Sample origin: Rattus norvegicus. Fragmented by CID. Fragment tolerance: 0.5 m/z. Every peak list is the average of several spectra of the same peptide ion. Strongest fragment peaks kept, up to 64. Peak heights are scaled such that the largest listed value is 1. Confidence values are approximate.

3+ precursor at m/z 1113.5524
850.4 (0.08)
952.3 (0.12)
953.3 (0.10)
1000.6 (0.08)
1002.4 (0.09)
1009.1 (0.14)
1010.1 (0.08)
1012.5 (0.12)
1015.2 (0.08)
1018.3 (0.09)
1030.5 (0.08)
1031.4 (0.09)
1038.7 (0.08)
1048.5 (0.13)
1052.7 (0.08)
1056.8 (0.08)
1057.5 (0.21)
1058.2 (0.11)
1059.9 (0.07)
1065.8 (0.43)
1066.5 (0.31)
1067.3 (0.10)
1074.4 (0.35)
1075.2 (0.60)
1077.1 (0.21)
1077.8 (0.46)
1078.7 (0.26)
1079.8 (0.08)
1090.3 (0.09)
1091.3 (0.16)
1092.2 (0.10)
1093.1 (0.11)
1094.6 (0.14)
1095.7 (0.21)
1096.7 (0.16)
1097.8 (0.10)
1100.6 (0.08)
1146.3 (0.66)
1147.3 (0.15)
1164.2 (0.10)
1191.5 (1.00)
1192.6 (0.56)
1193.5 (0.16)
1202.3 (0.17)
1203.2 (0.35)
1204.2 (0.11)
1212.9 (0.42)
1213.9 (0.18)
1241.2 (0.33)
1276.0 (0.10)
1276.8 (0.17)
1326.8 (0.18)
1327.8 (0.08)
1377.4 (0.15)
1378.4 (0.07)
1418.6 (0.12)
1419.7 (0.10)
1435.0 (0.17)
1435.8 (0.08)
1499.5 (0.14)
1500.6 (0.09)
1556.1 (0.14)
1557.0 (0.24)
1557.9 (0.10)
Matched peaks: 850.4 y7; 1094.6 y9; 1191.5 y10; 1418.6 y13; 1146.3 y20 2+; 1326.8 y23 2+; 1377.4 y24 2+; 1435.0 y25 2+; 1499.5 y26 2+; 1048.5 b9; 1018.3 b18 2+; 1074.4 b19 2+; 1015.2 y18-H2O 2+; 1030.5 b9-H2O; 1065.8 b19-H2O 2+; 1192.6 y10 isotope; 1419.7 y13 isotope
Suggested sequence: NLNEDTTFLPFTREELGGLPEDFLNSLEK (high)
Modified residues: none | Formula: C149H228N36O51 | Theoretical neutral mass: 3337.6354 Da | Intensity explained: 37% | Backbone bonds with an ion: 10 of 28 | Taxon: Rattus norvegicus